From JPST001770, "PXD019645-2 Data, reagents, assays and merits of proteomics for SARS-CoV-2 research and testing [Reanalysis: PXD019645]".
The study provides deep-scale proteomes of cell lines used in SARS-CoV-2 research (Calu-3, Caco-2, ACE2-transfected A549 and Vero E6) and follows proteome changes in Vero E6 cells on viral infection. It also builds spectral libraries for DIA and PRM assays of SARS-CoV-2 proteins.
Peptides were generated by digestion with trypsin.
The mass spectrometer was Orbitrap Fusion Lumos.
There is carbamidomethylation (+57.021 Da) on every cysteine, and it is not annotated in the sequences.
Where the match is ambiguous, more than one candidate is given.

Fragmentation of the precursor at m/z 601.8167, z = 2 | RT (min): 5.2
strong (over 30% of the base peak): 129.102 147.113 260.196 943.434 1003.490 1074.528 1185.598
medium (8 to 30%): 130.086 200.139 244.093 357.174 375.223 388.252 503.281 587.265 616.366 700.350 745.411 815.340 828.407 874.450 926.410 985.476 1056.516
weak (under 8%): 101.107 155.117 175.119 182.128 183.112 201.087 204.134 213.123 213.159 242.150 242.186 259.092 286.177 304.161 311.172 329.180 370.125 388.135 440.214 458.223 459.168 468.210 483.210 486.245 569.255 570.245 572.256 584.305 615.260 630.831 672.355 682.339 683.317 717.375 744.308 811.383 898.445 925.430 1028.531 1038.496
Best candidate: KAEEELQDIK
Reliability: very strong, 99%
Alternative assignments: none found
Monoisotopic mass: 1201.6190 Da
Explained intensity: 84%
Observed mass: 1201.619 Da
What each peak is: 147.113 (y1); 260.196 (y2); 375.223 (y3); 503.281 (y4); 616.366 (y5); 745.411 (y6); 874.450 (y7); 1003.490 (y8); 1074.528 (y9); 200.139 (b2); 329.180 (b3); 458.223 (b4); 587.265 (b5); 700.350 (b6); 828.407 (b7); 943.434 (b8); 1056.516 (b9); 129.102 (y1-H2O); 130.086 (y1-NH3); 242.186 (y2-H2O); 985.476 (y8-H2O); 182.128 (b2-H2O); 183.112 (b2-NH3); 311.172 (b3-H2O); 440.214 (b4-H2O); 569.255 (b5-H2O); 570.245 (b5-NH3); 682.339 (b6-H2O); 683.317 (b6-NH3); 811.383 (b7-NH3); 925.430 (b8-H2O); 926.410 (b8-NH3); 101.107 (a1); 672.355 (a6); 201.087 (internal-AE); 242.150 (internal-LQ); 244.093 (internal-QD); 259.092 (internal-EE); 357.174 (internal-LQD); 370.125 (internal-EEE-H2O); 388.135 (internal-EEE); 459.168 (internal-AEEE)